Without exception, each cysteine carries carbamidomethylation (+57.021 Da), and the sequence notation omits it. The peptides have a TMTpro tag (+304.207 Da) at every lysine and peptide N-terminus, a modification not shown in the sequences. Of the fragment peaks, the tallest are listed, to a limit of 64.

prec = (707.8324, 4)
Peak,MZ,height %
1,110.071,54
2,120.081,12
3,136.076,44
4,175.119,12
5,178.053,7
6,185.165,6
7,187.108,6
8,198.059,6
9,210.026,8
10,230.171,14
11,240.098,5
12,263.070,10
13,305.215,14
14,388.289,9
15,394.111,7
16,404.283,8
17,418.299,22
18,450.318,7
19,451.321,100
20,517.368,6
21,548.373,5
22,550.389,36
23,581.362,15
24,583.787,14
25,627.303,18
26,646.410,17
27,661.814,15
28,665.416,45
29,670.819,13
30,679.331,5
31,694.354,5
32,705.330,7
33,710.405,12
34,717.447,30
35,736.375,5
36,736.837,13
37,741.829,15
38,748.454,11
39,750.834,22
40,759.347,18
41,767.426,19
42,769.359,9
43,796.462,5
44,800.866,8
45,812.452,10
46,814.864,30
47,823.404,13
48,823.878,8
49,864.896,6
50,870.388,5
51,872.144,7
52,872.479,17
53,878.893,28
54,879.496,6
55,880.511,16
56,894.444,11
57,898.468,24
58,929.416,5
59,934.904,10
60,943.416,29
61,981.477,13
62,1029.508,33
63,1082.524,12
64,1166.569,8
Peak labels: {"451.321": "y1 +K", "550.389": "y2 +V", "665.416": "y3 +D", "812.452": "y4 +M(+15.99)", "418.299": "b1 +I", "581.362": "b2 +Y", "710.405": "b3 +E", "767.426": "b4 +G", "898.468": "b5 +M", "1029.508": "b6 +M", "1166.569": "b7 +H", "583.787": "b7^2+", "627.303": "b8^2+ +S", "670.819": "b9^2+ +S", "750.834": "b10^2+ +C", "814.864": "b11^2+ +Q", "878.893": "b12^2+ +Q", "943.416": "b13^2+ +E", "748.454": "y4-CH4SO", "879.496": "y5-CH4SO", "661.814": "b9-H2O^2+", "741.829": "b10-H2O^2+", "870.388": "b12-NH3^2+", "934.904": "b13-NH3^2+", "263.070": "int M(+15.99)D", "394.111": "int MM(+15.99)D", "110.071": "imm H", "136.076": "imm Y", "305.215": "whole tag"}
Best candidate: IYEGMMHSSCQQEMM(+15.99)DVK 0.60 / IYEGMMHSSCQQEM(+15.99)MDVK 0.40
Same sequence; the site is what is uncertain.
Protein match: Acyl-protein thioesterase 1 (Lypla1, P97823)
Location: 202-219
Measured neutral mass: 2827.300 Da

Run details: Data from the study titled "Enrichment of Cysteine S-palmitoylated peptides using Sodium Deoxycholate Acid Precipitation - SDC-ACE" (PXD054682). The study's record names Acyrthosiphon pisum and Mus musculus. Experimental condition: material: tissue membrane protein fraction (pooled TMT mix of six tissues); tmt channels: kidney, heart, brain, liver, brown adipose tissue, white adipose tissue (2 replicates each), tissue mixture; extract: SDC-ACE enriched de-palmitoylated peptides; method: TMTpro labelling, high pH RP fractionation, Orbitrap Exploris 480, HCD; fraction: high pH fraction 05. Enzymatic digestion was performed using trypsin. Acquired with HCD fragmentation.